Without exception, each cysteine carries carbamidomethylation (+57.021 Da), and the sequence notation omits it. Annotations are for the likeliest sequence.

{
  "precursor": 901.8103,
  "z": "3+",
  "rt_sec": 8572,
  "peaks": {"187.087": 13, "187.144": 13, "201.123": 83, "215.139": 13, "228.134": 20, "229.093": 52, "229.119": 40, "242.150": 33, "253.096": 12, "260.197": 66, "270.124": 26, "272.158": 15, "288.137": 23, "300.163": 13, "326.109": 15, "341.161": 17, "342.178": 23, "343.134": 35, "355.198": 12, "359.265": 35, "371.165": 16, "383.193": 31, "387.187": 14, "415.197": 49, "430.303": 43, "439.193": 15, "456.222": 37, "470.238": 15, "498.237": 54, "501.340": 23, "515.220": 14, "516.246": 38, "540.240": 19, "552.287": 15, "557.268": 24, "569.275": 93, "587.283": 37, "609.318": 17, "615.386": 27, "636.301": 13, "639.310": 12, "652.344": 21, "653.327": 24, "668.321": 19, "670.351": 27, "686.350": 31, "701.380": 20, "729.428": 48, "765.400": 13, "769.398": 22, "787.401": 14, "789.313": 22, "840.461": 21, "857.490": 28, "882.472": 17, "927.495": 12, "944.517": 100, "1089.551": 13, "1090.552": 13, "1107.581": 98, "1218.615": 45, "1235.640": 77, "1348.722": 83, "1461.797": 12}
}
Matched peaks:
- y9, 944.52
- y10, 1107.58
- b5-18, 569.28
- a2, 201.12
- y12, 1348.72
- y11, 1235.64
- y2, 260.20
- b4-18, 498.24
- NN internal, 229.09
- b3, 415.20
- y7, 729.43
- y11-17, 1218.62
- y4, 430.30
- b2, 229.12
- b4, 516.25
- LNNN internal, 456.22
- b5, 587.28
- y3, 359.27
- NNN internal, 343.13
- IQ internal, 242.15
- b6, 686.35
- y8, 857.49
- y6, 615.39
- WT-18 internal, 270.12
- LNN internal, 342.18
- WT internal, 288.14
- y5, 501.34
- y8-17, 840.46
- LN internal, 228.13
- y11-18(2+), 609.32
- b8-18, 882.47
- NNAA internal, 371.17
- b7, 787.40
- TL-28 internal, 187.14
- y10-17, 1090.55
- TL internal, 215.14
- y9-17, 927.50
- y13, 1461.80
Putative peptide: DLWTAVTLNNNIIQYSQNNAAVLK
Est. probability: 99%
PTMs: none; Monoisotopic mass: 2702.4028 Da; Precursor mass error: +2.3 ppm; Intensity explained: 77%; Bonds covered: 18 of 23; From protein: VWFA domain-containing protein (CELE_T19D12.4, O76836); Protein positions: 739-762; Protein's organism: Caenorhabditis elegans; Observed mass: 2702.409 Da; Order not fixed by the main ion series: D1-L2, L8-N11, L23-K24

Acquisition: Species listed for the study: Caenorhabditis elegans and Homo sapiens. Enzyme: trypsin. Instrument: Q Exactive HF, HCD.